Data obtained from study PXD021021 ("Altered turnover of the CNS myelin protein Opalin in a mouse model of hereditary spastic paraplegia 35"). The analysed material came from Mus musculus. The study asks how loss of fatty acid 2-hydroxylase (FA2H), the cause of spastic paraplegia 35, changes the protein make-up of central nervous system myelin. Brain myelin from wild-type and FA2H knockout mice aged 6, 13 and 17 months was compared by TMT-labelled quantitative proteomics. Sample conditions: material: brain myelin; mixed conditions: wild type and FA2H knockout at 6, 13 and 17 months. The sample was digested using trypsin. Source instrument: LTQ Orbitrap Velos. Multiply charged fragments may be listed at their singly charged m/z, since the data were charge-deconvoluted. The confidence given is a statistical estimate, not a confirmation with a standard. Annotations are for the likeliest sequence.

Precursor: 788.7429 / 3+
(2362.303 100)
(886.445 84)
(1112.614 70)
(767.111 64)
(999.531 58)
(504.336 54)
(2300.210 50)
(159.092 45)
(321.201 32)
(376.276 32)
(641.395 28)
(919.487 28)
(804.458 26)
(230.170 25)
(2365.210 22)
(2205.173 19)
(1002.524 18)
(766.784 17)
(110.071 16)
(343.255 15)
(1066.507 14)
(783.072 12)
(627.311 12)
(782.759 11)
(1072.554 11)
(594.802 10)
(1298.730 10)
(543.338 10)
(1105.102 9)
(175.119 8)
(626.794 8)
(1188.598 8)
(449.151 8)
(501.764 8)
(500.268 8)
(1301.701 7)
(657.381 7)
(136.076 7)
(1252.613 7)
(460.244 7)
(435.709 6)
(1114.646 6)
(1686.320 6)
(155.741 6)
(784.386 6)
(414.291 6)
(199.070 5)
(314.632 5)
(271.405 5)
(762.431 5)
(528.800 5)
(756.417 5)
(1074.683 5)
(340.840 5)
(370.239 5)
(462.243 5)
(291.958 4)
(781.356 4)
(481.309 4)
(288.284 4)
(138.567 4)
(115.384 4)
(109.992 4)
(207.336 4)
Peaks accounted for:
  110.07 immonium H
  136.08 immonium Y
  159.09 immonium W
  230.17 tag ion
  321.20 y3(2+)
  343.26 b1
  376.28 y1
  414.29 b2
  449.15 internal WM[Oxidation]D
  460.24 y5(2+)
  504.34 y2
  543.34 b3
  641.40 y3
  657.38 b4
  783.07 precursor-NH3(3+)
  804.46 y4
  886.45 b6
  919.49 y5
  999.53 b7
  1002.52 y6-CH4SO
  1066.51 y6
  1112.61 b8
  1188.60 y7-CH4SO
  1252.61 y7
Assignment: [TMT6plex]-IAENNDLLWM[Oxidation]DYHQK[TMT6plex]
Conf.: confident
Modified residues: a TMT 6/10/11-plex tag on the N-terminus, oxidation on M10 and a TMT 6/10/11-plex tag on K15; Calculated mass: 2363.1986 Da; Matched intensity: 56%; Backbone bonds with an ion: 13 of 14; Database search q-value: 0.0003; From protein: Myc box-dependent-interacting protein 1 (Bin1, O08539); Neutral mass: 2363.207 Da